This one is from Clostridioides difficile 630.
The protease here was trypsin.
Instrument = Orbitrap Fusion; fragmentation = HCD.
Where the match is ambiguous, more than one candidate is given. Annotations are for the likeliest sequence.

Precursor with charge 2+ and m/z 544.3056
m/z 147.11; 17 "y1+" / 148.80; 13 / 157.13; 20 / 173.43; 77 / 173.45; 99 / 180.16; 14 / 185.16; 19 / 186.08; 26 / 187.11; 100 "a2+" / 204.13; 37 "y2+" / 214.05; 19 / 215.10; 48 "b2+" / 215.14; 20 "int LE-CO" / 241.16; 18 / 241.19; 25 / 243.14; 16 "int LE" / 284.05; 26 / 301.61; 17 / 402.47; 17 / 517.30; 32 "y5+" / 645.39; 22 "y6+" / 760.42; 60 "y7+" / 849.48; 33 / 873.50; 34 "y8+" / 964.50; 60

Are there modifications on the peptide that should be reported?
No modification to report.

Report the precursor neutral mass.
1086.597 Da [(m/z − 1.00728) × 2].

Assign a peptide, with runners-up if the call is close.
DVIDKALEGK - confident

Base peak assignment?
At m/z 187.11: a2+, corresponding to the first 2 residues (DV), charge 1+, minus CO.

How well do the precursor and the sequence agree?
The computed m/z is 544.3033; the error is therefore +4.2 ppm.

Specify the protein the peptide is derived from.
D-3-phosphoglycerate dehydrogenase (serA, Q18AJ3), residues 56 to 65.